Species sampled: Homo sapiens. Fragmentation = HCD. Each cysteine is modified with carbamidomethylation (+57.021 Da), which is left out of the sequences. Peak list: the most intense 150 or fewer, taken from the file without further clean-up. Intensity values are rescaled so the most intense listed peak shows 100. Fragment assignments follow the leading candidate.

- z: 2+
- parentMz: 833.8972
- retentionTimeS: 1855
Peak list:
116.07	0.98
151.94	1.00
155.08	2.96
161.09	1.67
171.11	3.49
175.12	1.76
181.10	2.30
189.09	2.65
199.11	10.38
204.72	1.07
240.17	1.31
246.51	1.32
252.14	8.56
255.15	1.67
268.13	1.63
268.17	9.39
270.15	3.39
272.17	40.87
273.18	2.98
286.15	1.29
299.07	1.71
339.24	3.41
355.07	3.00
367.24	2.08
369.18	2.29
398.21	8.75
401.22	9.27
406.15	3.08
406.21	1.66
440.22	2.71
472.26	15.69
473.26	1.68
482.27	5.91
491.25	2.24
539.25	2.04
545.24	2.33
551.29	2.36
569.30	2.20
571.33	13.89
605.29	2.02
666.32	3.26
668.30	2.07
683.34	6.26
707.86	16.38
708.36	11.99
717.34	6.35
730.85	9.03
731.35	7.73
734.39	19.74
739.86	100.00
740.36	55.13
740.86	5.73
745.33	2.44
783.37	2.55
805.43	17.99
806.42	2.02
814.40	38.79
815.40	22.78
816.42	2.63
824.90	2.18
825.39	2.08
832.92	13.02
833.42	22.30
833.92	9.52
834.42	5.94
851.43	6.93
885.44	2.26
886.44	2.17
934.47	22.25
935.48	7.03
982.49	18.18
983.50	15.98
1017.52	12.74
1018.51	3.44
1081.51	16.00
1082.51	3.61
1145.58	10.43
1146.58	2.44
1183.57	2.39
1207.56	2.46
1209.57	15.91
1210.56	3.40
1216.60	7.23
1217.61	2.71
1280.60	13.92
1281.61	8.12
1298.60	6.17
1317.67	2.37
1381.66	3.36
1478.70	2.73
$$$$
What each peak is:
mz,ion
161.09,a2
171.11,internal VA
175.12,y1
181.10,internal PT-H2O
189.09,b2
199.11,internal PT
252.14,internal PTA-H2O
255.15,y2-NH3
268.13,b3-H2O
270.15,internal PTA
272.17,y2
273.18,y2 iso1
286.15,b3
369.18,b4-H2O
398.21,internal PTAQ
401.22,y3
440.22,b5-H2O
472.26,y4
473.26,y4 iso1
545.24,internal PTAQM(+15.99)
571.33,y5
605.29,y10^2
707.86,y13-CH4SO^2
708.36,y13-CH4SO^2 iso1
730.85,y13-H2O^2
731.35,y13-H2O^2 iso1
734.39,y6
739.86,y13^2
740.36,y13^2 iso1
740.86,y13^2 iso2
783.37,y14^2
805.43,y7
806.42,y7 iso1
824.90,prec-H2O^2
825.39,prec-H2O^2 iso1
934.47,y8
935.48,y8 iso1
1081.51,y9
1082.51,y9 iso1
1209.57,y10
1210.56,y10 iso1
1216.60,y11-CH4SO
1217.61,y11-CH4SO iso1
1280.60,y11
1281.61,y11 iso1
1381.66,y12
1478.70,y13
Best hit: TSPTAQM(+15.99)EAYVAEPR
Confidence in the match: very high, 99%
Next best: none close
Modified residues: oxidation on M7; Calculated monoisotopic mass: 1665.7668 Da; Precursor error: +7.8 ppm; Share of listed intensity explained: 65%; Protein: NHS-like protein 2 (NHSL2, Q5HYW2); Residues: 1016-1030; Organism: Homo sapiens; Order not fixed by the main ion series: none